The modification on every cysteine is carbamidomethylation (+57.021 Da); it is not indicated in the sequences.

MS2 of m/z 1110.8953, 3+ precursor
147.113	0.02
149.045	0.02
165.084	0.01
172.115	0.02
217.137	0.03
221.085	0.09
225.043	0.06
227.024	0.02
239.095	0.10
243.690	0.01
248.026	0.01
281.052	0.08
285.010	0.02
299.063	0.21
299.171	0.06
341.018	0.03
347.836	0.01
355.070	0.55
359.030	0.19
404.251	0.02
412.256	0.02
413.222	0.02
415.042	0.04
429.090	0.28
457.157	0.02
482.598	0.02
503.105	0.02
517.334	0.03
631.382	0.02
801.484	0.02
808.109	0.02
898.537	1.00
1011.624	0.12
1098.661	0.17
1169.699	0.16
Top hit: MIEEDTEEEEEKASVLGQLASLPGLNLGSLK at M+1 [90%]
Modifications: none
Formula: C142H237N35O54S
Matched intensity: 47%
Organism: Homo sapiens
Observed mass: 3329.664 Da (M+1 peak)
Stretches of unproven order: M1-L19, G24-L25, G28-L30
Ion assignments: 147.113 [y1] | 404.251 [y4] | 517.334 [y5] | 631.382 [y6] | 801.484 [y8] | 898.537 [y9] | 1011.624 [y10] | 1098.661 [y11] | 1169.699 [y12] | 217.137 [a2] | 299.171 [int. LGQ] | 412.256 [int. LGQL]

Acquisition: The material is from Homo sapiens. The proteins were cleaved with trypsin. Fragmented using HCD.